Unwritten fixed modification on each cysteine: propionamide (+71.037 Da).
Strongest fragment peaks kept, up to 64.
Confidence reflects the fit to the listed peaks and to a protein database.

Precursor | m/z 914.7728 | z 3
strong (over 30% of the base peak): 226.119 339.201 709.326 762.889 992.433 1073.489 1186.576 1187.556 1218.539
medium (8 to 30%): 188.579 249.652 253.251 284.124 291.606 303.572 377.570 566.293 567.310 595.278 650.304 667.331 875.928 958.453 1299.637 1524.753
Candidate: HQSEINPGEPEPQILDYQTQQYK
Chance of being right: 90%
Alternatives: n/a
Modifications: none
Matched intensity: 78%
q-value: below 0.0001
Protein match: Peroxisomal acyl-coenzyme A oxidase 1 (ACOX1, Q3SZP5)
Protein positions: 308-330
Organism: Bos taurus
Measured neutral mass: 2741.297 Da
Stretches of unproven order: H1-I5, P7-E9, P10-E11, P12-Q13, Y17-Q18, Q20-K23
Annotation: 566.293 y4, 667.331 y5, 958.453 y7, 1073.489 y8, 1186.576 y9, 1299.637 y10, 1524.753 y12, 762.889 y12²⁺, 875.928 y14²⁺, 595.278 b5, 709.326 b6, 992.433 b9, 1218.539 b11, 650.304 y5-NH3, 284.124 PGE internal, 339.201 PQI internal, 567.310 PQILD internal

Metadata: Source organism: Bos taurus. Recorded for this sample: strain: German Holstein; material: kidney cortex and medulla; medium: total mixed ration, 15% crude protein. The protein sample was treated with trypsin for digestion. Data were collected on Q Exactive HF.